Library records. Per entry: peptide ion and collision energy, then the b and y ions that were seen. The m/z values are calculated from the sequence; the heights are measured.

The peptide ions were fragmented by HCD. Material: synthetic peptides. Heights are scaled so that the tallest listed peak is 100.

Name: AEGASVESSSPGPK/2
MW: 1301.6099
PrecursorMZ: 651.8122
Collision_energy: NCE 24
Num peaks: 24
147.113 1 y1
201.087 31 b2
244.166 2 y2
258.108 36 b3
301.187 2 y3
329.146 38 b4
398.240 16 y4
416.178 13 b5
485.272 12 y5
487.743 5 y10++
515.246 19 b6
523.262 2 y11++
551.772 20 y12++
572.304 20 y6
616.294 10 y13++
644.289 10 b7
659.336 45 y7
731.321 4 b8
788.378 100 y8
887.447 42 y9
905.385 2 b10
974.479 70 y10
1045.516 6 y11
1102.537 34 y12

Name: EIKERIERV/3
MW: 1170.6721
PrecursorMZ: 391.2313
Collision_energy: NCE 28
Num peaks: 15
118.086 1 y1
243.134 1 b2
258.661 1 y4++
274.187 1 y2
336.711 5 y5++
371.229 1 b3
385.232 100 b6++
401.233 22 y6++
403.230 2 y3
449.753 1 b7++
465.280 41 y7++
516.314 2 y4
521.822 5 y8++
527.804 4 b8++
656.373 1 b5

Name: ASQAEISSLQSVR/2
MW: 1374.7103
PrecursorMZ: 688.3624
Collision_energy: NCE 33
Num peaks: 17
159.076 4 b2
175.119 12 y1
274.187 2 y2
287.135 23 b3
358.172 19 b4
361.219 14 y3
487.215 13 b5
489.278 13 y4
602.362 9 y5
687.331 2 b7
689.394 28 y6
776.426 100 y7
889.510 65 y8
1018.553 54 y9
1089.590 51 y10
1201.606 1 b12
1217.648 3 y11

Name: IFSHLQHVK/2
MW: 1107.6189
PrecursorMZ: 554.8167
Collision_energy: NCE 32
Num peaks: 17
147.113 88 y1
246.181 26 y2
261.160 29 b2
381.224 56 y6++
383.240 21 y3
424.741 79 y7++
432.230 41 b7++
485.251 12 b4
498.275 100 y8++
511.299 17 y4
598.335 13 b5
624.383 40 y5
726.393 19 b6
848.474 98 y7
863.452 31 b7
962.521 20 b8
995.542 19 y8

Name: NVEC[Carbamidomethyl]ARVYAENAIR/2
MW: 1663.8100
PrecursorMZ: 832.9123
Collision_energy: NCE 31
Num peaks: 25
175.119 100 y1
214.119 35 b2
288.203 5 y2
343.161 17 b3
359.240 9 y3
473.283 63 y4
503.192 2 b4
581.820 9 y10++
596.774 5 b10++
602.326 5 y5
653.796 10 b11++
661.835 65 y11++
673.363 17 y6
689.314 19 b12++
726.357 9 y12++
730.330 16 b6
775.891 11 y13++
829.398 9 b7
836.426 48 y7
935.495 32 y8
992.462 9 b8
1192.542 43 b10
1306.584 20 b11
1377.622 20 b12
1490.706 31 b13

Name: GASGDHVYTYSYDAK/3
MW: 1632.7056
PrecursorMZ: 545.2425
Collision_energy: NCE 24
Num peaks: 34
129.066 18 b2
147.113 1 y1
216.098 2 b3
218.150 8 y2
248.624 1 y4++
273.119 1 b4
292.140 2 y5++
312.640 1 b7++
333.177 2 y3
373.671 3 y6++
394.172 1 b8++
424.195 1 y7++
444.696 2 b9++
496.240 3 y4
505.727 1 y8++
526.228 1 b10++
555.261 1 y9++
569.744 1 b11++
583.272 18 y5
623.791 3 y10++
624.274 2 b7
681.304 2 y11++
708.789 1 b13++
709.815 11 y12++
746.336 11 y6
753.331 100 y13++
787.337 3 b8
788.849 1 y14++
847.383 7 y7
888.385 3 b9
1010.447 6 y8
1051.448 1 b10
1109.515 1 y9
1138.480 1 b11

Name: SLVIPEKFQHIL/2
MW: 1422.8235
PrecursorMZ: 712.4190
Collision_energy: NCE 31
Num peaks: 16
132.102 9 y1
201.123 68 b2
245.186 16 y2
300.192 100 b3
382.245 5 y3
413.276 9 b4
506.285 21 y8++
562.827 9 y9++
590.330 16 b10++
785.467 6 y6
914.509 7 y7
914.535 7 b8
1011.562 99 y8
1042.593 13 b9
1124.646 17 y9
1179.652 8 b10

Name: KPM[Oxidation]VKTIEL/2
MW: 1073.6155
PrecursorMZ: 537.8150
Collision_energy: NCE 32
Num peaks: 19
132.102 35 y1
226.155 16 b2
261.145 25 y2
351.204 10 b6++
373.190 8 b3
374.229 4 y3
407.746 25 b7++
472.259 100 b4
472.268 100 b8++
473.768 68 y8++
475.276 2 y4
600.354 31 b5
603.371 12 y5
701.401 21 b6
702.440 12 y6
814.486 43 b7
849.475 11 y7
943.528 14 b8
946.528 37 y8

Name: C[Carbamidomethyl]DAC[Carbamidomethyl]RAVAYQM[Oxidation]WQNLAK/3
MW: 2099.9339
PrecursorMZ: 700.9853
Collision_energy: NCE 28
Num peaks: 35
147.113 20 y1
218.150 27 y2
276.065 20 b2
331.234 9 y3
332.121 7 b5++
347.102 11 b3
367.639 27 b6++
417.173 27 b7++
445.277 24 y4
452.692 36 b8++
453.729 3 y7++
517.758 13 y8++
534.224 12 b9++
573.336 29 y5
598.253 19 b10++
599.290 13 y9++
663.234 6 b5
671.771 16 b11++
734.271 23 b6
759.415 71 y6
797.912 3 y13++
828.839 2 b13++
833.339 48 b7
877.927 9 y14++
904.376 100 b8
906.450 59 y7
913.445 20 y15++
942.403 7 b15++
970.959 11 y16++
1034.509 30 y8
1067.440 41 b9
1195.498 15 b10
1197.572 14 y9
1268.609 12 y10
1342.534 3 b11

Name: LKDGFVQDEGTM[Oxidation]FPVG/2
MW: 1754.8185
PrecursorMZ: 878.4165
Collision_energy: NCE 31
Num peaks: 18
175.108 6 y2
242.186 4 b2
272.160 100 y3
357.213 3 b3
414.235 1 b4
419.229 19 y4
561.303 4 b5
566.264 1 y5
669.306 3 b12++
742.840 2 b13++
788.430 5 b7
903.457 6 b8
1032.500 5 b9
1089.521 2 b10
1096.462 1 y10
1190.569 4 b11
1337.604 6 b12
1484.673 12 b13

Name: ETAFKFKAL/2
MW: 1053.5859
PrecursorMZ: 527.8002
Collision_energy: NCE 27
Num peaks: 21
132.102 34 y1
203.139 90 y2
231.098 48 b2
302.135 21 b3
303.702 2 y5++
331.234 27 y3
377.237 18 y6++
412.755 77 y7++
426.734 4 b7++
449.203 13 b4
462.253 86 b8++
463.279 76 y8++
478.302 50 y4
577.298 8 b5
606.397 73 y5
724.366 24 b6
753.466 73 y6
824.503 100 y7
852.461 33 b7
923.499 20 b8
925.551 9 y8

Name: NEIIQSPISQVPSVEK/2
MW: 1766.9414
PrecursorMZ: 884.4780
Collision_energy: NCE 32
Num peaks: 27
147.113 3 y1
244.093 85 b2
276.155 7 y2
357.177 97 b3
375.224 4 y3
462.256 4 y4
470.261 14 b4
542.306 5 y10++
559.309 100 y5
585.822 1 y11++
598.320 4 b5
649.851 1 y12++
658.377 14 y6
685.352 5 b6
782.404 1 b7
786.436 3 y7
873.468 15 y8
895.488 2 b8
982.520 1 b9
986.552 2 y9
1083.604 44 y10
1110.579 1 b10
1170.636 32 y11
1209.647 1 b11
1298.695 13 y12
1411.779 15 y13
1524.863 2 y14

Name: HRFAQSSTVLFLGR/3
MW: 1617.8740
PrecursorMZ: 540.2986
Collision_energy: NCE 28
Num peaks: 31
175.119 9 y1
232.140 11 y2
246.650 2 y4++
256.640 1 b4++
294.167 2 b2
303.192 5 y5++
320.669 20 b5++
345.224 23 y3
352.726 2 y6++
364.185 20 b6++
407.701 20 b7++
441.236 1 b3
458.225 37 b8++
492.293 83 y4
507.759 32 b9++
512.273 7 b4
564.301 18 b10++
605.377 100 y5
637.836 5 b11++
640.331 8 b5
694.378 2 b12++
704.445 30 y6
727.363 6 b6
741.415 4 y13++
805.493 23 y7
814.395 5 b7
892.525 7 y8
915.443 14 b8
979.557 8 y9
1014.512 11 b9
1127.596 2 b10

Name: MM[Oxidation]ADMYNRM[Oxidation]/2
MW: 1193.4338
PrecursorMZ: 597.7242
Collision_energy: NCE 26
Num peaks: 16
166.053 11 y1
279.083 37 b2
322.154 5 y2
350.120 12 b3
436.197 13 y3
465.147 12 b4
515.201 2 b8++
532.204 16 y8++
596.188 4 b5
599.261 25 y4
730.301 21 y5
759.251 2 b6
845.328 34 y6
916.365 100 y7
1029.395 2 b8
1063.401 9 y8